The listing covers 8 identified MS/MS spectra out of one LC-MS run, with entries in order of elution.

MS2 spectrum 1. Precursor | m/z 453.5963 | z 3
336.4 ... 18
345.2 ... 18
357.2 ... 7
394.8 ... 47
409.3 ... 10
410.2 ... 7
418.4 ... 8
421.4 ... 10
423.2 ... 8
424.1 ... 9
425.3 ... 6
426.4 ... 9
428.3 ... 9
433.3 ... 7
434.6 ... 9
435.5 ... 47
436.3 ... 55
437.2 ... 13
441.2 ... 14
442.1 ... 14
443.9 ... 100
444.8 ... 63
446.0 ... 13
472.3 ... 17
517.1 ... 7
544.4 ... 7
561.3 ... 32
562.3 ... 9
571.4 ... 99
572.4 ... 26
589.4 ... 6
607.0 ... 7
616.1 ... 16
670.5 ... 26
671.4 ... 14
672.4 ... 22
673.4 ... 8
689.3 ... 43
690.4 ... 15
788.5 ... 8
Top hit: RLTTVVQDNKGK
Certainty: firm
Ion assignments:
336.4 ... 18 <n/a>
345.2 ... 18 <y6++>
357.2 ... 7 <n/a>
394.8 ... 47 <y7++>
409.3 ... 10 <n/a>
410.2 ... 7 <n/a>
418.4 ... 8 <n/a>
421.4 ... 10 <n/a>
423.2 ... 8 <n/a>
424.1 ... 9 <n/a>
425.3 ... 6 <n/a>
426.4 ... 9 <n/a>
428.3 ... 9 <n/a>
433.3 ... 7 <n/a>
434.6 ... 9 <n/a>
435.5 ... 47 <n/a>
436.3 ... 55 <n/a>
437.2 ... 13 <n/a>
441.2 ... 14 <n/a>
442.1 ... 14 <n/a>
443.9 ... 100 <n/a>
444.8 ... 63 <n/a>
446.0 ... 13 <n/a>
472.3 ... 17 <b4>
517.1 ... 7 <n/a>
544.4 ... 7 <y5-NH3>
561.3 ... 32 <y5>
562.3 ... 9 <y5 13C>
571.4 ... 99 <b5>
572.4 ... 26 <b5 13C>
589.4 ... 6 <n/a>
607.0 ... 7 <b11++>
616.1 ... 16 <n/a>
670.5 ... 26 <b6>
671.4 ... 14 <b6 13C>
672.4 ... 22 <n/a>
673.4 ... 8 <n/a>
689.3 ... 43 <y6>
690.4 ... 15 <y6 13C>
788.5 ... 8 <y7>

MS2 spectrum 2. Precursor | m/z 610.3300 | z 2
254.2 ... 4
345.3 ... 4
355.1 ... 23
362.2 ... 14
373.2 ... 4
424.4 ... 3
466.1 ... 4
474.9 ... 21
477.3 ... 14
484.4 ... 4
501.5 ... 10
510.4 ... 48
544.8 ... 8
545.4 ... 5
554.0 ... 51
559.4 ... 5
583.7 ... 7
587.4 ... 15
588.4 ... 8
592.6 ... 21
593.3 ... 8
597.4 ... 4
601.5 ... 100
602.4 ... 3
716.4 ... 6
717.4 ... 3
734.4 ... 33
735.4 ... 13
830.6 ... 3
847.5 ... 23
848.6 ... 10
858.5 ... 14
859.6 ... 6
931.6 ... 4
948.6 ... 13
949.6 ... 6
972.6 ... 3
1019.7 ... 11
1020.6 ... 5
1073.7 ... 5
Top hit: LSATLEKDNTK
Certainty: firm
Ion assignments:
254.2 ... 4 <b3-H2O>
345.3 ... 4 <n/a>
355.1 ... 23 <n/a>
362.2 ... 14 <y3>
373.2 ... 4 <b4>
424.4 ... 3 <y7++>
466.1 ... 4 <n/a>
474.9 ... 21 <y8++>
477.3 ... 14 <y4>
484.4 ... 4 <n/a>
501.5 ... 10 <y9-H2O++>
510.4 ... 48 <y9++>
544.8 ... 8 <n/a>
545.4 ... 5 <n/a>
554.0 ... 51 <y10++>
559.4 ... 5 <n/a>
583.7 ... 7 <n/a>
587.4 ... 15 <y5-H2O or a6>
588.4 ... 8 <n/a>
592.6 ... 21 <n/a>
593.3 ... 8 <n/a>
597.4 ... 4 <b6-H2O>
601.5 ... 100 <precursor-H2O++>
602.4 ... 3 <n/a>
716.4 ... 6 <y6-H2O>
717.4 ... 3 <n/a>
734.4 ... 33 <y6>
735.4 ... 13 <y6 13C>
830.6 ... 3 <n/a>
847.5 ... 23 <y7>
848.6 ... 10 <y7 13C>
858.5 ... 14 <b8>
859.6 ... 6 <b8 13C>
931.6 ... 4 <y8-NH3>
948.6 ... 13 <y8>
949.6 ... 6 <y8 13C>
972.6 ... 3 <b9>
1019.7 ... 11 <y9>
1020.6 ... 5 <y9 13C>
1073.7 ... 5 <b10>

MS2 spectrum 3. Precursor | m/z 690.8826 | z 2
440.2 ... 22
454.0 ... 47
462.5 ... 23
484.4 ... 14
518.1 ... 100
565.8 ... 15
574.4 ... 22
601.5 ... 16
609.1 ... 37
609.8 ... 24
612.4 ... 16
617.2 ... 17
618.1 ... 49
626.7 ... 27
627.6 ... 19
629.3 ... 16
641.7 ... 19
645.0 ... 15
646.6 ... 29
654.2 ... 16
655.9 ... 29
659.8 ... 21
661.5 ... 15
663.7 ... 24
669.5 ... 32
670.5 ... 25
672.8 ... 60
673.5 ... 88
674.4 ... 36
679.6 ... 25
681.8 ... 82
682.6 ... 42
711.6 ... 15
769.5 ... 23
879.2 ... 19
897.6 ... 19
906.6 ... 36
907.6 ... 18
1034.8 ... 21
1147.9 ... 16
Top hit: VLRDGEVHQISK
Certainty: firm
Ion assignments:
440.2 ... 22 <n/a>
454.0 ... 47 <b8++>
462.5 ... 23 <n/a>
484.4 ... 14 <b4>
518.1 ... 100 <b9++>
565.8 ... 15 <n/a>
574.4 ... 22 <b10++>
601.5 ... 16 <n/a>
609.1 ... 37 <n/a>
609.8 ... 24 <n/a>
612.4 ... 16 <y5>
617.2 ... 17 <n/a>
618.1 ... 49 <b11++>
626.7 ... 27 <n/a>
627.6 ... 19 <n/a>
629.3 ... 16 <n/a>
641.7 ... 19 <y11++>
645.0 ... 15 <n/a>
646.6 ... 29 <n/a>
654.2 ... 16 <n/a>
655.9 ... 29 <n/a>
659.8 ... 21 <n/a>
661.5 ... 15 <n/a>
663.7 ... 24 <n/a>
669.5 ... 32 <n/a>
670.5 ... 25 <n/a>
672.8 ... 60 <n/a>
673.5 ... 88 <n/a>
674.4 ... 36 <n/a>
679.6 ... 25 <n/a>
681.8 ... 82 <precursor-H2O++>
682.6 ... 42 <n/a>
711.6 ... 15 <y6>
769.5 ... 23 <b7>
879.2 ... 19 <n/a>
897.6 ... 19 <y8>
906.6 ... 36 <b8>
907.6 ... 18 <b8 13C>
1034.8 ... 21 <b9>
1147.9 ... 16 <n/a>

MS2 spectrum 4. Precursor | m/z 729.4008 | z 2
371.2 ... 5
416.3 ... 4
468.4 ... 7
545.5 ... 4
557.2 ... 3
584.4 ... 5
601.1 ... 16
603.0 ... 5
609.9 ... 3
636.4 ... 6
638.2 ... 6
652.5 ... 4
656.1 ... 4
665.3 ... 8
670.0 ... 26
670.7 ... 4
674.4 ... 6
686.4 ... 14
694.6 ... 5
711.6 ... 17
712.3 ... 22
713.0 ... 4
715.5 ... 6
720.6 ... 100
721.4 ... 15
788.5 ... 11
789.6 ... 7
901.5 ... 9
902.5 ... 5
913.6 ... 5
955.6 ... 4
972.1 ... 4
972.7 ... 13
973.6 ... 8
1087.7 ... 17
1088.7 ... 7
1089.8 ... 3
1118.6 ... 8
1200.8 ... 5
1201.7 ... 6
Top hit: EKIDALNEEIKR
Certainty: firm
Ion assignments:
371.2 ... 5 <b3>
416.3 ... 4 <y3>
468.4 ... 7 <b4-H2O>
545.5 ... 4 <y4>
557.2 ... 3 <b5>
584.4 ... 5 <n/a>
601.1 ... 16 <y10++>
603.0 ... 5 <n/a>
609.9 ... 3 <n/a>
636.4 ... 6 <n/a>
638.2 ... 6 <n/a>
652.5 ... 4 <b6-H2O>
656.1 ... 4 <n/a>
665.3 ... 8 <n/a>
670.0 ... 26 <n/a>
670.7 ... 4 <n/a>
674.4 ... 6 <y5>
686.4 ... 14 <n/a>
694.6 ... 5 <n/a>
711.6 ... 17 <n/a>
712.3 ... 22 <n/a>
713.0 ... 4 <n/a>
715.5 ... 6 <n/a>
720.6 ... 100 <precursor-H2O++>
721.4 ... 15 <n/a>
788.5 ... 11 <y6>
789.6 ... 7 <y6 13C>
901.5 ... 9 <y7>
902.5 ... 5 <y7 13C>
913.6 ... 5 <b8>
955.6 ... 4 <y8-NH3>
972.1 ... 4 <n/a>
972.7 ... 13 <y8>
973.6 ... 8 <y8 13C>
1087.7 ... 17 <y9>
1088.7 ... 7 <y9 13C>
1089.8 ... 3 <n/a>
1118.6 ... 8 <n/a>
1200.8 ... 5 <y10>
1201.7 ... 6 <n/a>

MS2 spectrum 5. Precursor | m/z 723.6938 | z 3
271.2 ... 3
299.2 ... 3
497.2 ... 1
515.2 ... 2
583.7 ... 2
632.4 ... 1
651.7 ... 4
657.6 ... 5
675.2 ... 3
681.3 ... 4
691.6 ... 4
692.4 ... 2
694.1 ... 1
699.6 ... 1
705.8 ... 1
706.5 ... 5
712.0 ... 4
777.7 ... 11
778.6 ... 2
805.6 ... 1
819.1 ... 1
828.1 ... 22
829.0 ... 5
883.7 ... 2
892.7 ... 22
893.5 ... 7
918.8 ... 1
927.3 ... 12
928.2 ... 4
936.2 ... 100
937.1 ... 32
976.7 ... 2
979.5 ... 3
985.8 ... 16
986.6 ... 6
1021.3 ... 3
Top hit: AGAVSETTATDSAANATFEVKK
Certainty: good
Ion assignments:
271.2 ... 3 <a4>
299.2 ... 3 <b4>
497.2 ... 1 <n/a>
515.2 ... 2 <b6>
583.7 ... 2 <n/a>
632.4 ... 1 <n/a>
651.7 ... 4 <n/a>
657.6 ... 5 <y19+++>
675.2 ... 3 <n/a>
681.3 ... 4 <y20+++>
691.6 ... 4 <y13++>
692.4 ... 2 <n/a>
694.1 ... 1 <n/a>
699.6 ... 1 <n/a>
705.8 ... 1 <n/a>
706.5 ... 5 <n/a>
712.0 ... 4 <n/a>
777.7 ... 11 <y15++>
778.6 ... 2 <n/a>
805.6 ... 1 <n/a>
819.1 ... 1 <n/a>
828.1 ... 22 <y16++>
829.0 ... 5 <n/a>
883.7 ... 2 <n/a>
892.7 ... 22 <y17++>
893.5 ... 7 <n/a>
918.8 ... 1 <n/a>
927.3 ... 12 <y18-H2O++ or y18-NH3++>
928.2 ... 4 <n/a>
936.2 ... 100 <y18++>
937.1 ... 32 <n/a>
976.7 ... 2 <n/a>
979.5 ... 3 <n/a>
985.8 ... 16 <y19++>
986.6 ... 6 <n/a>
1021.3 ... 3 <y20++>

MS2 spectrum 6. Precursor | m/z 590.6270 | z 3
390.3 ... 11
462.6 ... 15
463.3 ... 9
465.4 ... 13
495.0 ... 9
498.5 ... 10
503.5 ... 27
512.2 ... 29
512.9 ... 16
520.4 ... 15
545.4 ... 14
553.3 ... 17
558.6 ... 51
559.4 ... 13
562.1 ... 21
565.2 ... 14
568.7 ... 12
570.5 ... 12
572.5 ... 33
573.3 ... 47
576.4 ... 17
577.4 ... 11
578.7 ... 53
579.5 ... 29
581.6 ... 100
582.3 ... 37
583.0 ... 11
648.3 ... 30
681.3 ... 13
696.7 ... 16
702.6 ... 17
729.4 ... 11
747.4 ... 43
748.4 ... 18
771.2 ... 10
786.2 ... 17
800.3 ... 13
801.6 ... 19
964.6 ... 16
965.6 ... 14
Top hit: GHITNSANEVVAEATEK
Certainty: good
Ion assignments:
390.3 ... 11 <n/a>
462.6 ... 15 <b9++>
463.3 ... 9 <n/a>
465.4 ... 13 <n/a>
495.0 ... 9 <n/a>
498.5 ... 10 <n/a>
503.5 ... 27 <n/a>
512.2 ... 29 <b10++>
512.9 ... 16 <n/a>
520.4 ... 15 <n/a>
545.4 ... 14 <y10++>
553.3 ... 17 <n/a>
558.6 ... 51 <n/a>
559.4 ... 13 <n/a>
562.1 ... 21 <b11++>
565.2 ... 14 <n/a>
568.7 ... 12 <n/a>
570.5 ... 12 <n/a>
572.5 ... 33 <n/a>
573.3 ... 47 <n/a>
576.4 ... 17 <n/a>
577.4 ... 11 <n/a>
578.7 ... 53 <n/a>
579.5 ... 29 <n/a>
581.6 ... 100 <n/a>
582.3 ... 37 <n/a>
583.0 ... 11 <n/a>
648.3 ... 30 <y6>
681.3 ... 13 <b7 or y13++>
696.7 ... 16 <n/a>
702.6 ... 17 <n/a>
729.4 ... 11 <y7-H2O>
747.4 ... 43 <y7>
748.4 ... 18 <y7 13C>
771.2 ... 10 <n/a>
786.2 ... 17 <n/a>
800.3 ... 13 <n/a>
801.6 ... 19 <n/a>
964.6 ... 16 <n/a>
965.6 ... 14 <n/a>

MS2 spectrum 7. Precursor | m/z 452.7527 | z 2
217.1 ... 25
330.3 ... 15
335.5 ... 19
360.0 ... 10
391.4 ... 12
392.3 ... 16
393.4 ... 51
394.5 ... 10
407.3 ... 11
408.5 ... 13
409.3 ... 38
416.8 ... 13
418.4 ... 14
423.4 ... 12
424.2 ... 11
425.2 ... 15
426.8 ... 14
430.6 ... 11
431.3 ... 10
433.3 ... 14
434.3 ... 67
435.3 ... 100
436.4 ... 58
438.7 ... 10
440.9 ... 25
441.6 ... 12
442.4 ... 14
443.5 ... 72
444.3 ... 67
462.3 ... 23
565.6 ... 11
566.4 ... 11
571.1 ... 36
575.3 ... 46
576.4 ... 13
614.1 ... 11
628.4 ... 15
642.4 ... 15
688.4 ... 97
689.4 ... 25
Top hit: TDLLESVK
Certainty: good
Ion assignments:
217.1 ... 25 <b2>
330.3 ... 15 <b3>
335.5 ... 19 <n/a>
360.0 ... 10 <n/a>
391.4 ... 12 <n/a>
392.3 ... 16 <n/a>
393.4 ... 51 <n/a>
394.5 ... 10 <n/a>
407.3 ... 11 <n/a>
408.5 ... 13 <n/a>
409.3 ... 38 <n/a>
416.8 ... 13 <n/a>
418.4 ... 14 <n/a>
423.4 ... 12 <n/a>
424.2 ... 11 <n/a>
425.2 ... 15 <b4-H2O>
426.8 ... 14 <n/a>
430.6 ... 11 <n/a>
431.3 ... 10 <n/a>
433.3 ... 14 <n/a>
434.3 ... 67 <n/a>
435.3 ... 100 <n/a>
436.4 ... 58 <n/a>
438.7 ... 10 <n/a>
440.9 ... 25 <n/a>
441.6 ... 12 <n/a>
442.4 ... 14 <n/a>
443.5 ... 72 <precursor-H2O++>
444.3 ... 67 <n/a>
462.3 ... 23 <y4>
565.6 ... 11 <n/a>
566.4 ... 11 <n/a>
571.1 ... 36 <n/a>
575.3 ... 46 <y5>
576.4 ... 13 <y5 13C>
614.1 ... 11 <n/a>
628.4 ... 15 <n/a>
642.4 ... 15 <n/a>
688.4 ... 97 <y6>
689.4 ... 25 <y6 13C>

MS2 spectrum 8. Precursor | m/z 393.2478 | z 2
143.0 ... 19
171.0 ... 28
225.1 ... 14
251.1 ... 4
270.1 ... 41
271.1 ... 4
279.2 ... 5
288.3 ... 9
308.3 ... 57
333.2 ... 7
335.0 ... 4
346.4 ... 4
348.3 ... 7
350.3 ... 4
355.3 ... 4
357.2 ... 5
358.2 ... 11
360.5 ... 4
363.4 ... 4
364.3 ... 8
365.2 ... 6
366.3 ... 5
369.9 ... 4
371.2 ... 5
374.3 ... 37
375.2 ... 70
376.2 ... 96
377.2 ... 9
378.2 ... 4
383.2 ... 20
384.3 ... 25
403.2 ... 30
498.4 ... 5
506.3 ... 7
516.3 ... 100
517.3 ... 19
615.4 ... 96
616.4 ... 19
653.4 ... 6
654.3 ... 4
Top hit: GLVIDLR
Certainty: firm
Ion assignments:
143.0 ... 19 <a2>
171.0 ... 28 <b2>
225.1 ... 14 <n/a>
251.1 ... 4 <n/a>
270.1 ... 41 <b3>
271.1 ... 4 <n/a>
279.2 ... 5 <n/a>
288.3 ... 9 <y2>
308.3 ... 57 <y5++>
333.2 ... 7 <n/a>
335.0 ... 4 <n/a>
346.4 ... 4 <n/a>
348.3 ... 7 <n/a>
350.3 ... 4 <n/a>
355.3 ... 4 <a4>
357.2 ... 5 <n/a>
358.2 ... 11 <n/a>
360.5 ... 4 <n/a>
363.4 ... 4 <n/a>
364.3 ... 8 <n/a>
365.2 ... 6 <n/a>
366.3 ... 5 <n/a>
369.9 ... 4 <n/a>
371.2 ... 5 <n/a>
374.3 ... 37 <n/a>
375.2 ... 70 <n/a>
376.2 ... 96 <n/a>
377.2 ... 9 <n/a>
378.2 ... 4 <n/a>
383.2 ... 20 <b4>
384.3 ... 25 <precursor-H2O++>
403.2 ... 30 <y3>
498.4 ... 5 <n/a>
506.3 ... 7 <n/a>
516.3 ... 100 <y4>
517.3 ... 19 <y4 13C>
615.4 ... 96 <y5>
616.4 ... 19 <y5 13C>
653.4 ... 6 <n/a>
654.3 ... 4 <n/a>

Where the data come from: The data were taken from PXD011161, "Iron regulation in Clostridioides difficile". Biological source: Clostridioides difficile 050-P50-2011. Sample details: material: cells (cytoplasmic proteome); genotype: wild type; treatment: low iron; dose: 0.2 µM iron; time: exponential growth phase; medium: Clostridium difficile minimal medium (CDMM). Cleaved with trypsin. Data were collected with CID fragmentation on LTQ Orbitrap Elite. Fragment tolerance: 0.5 m/z.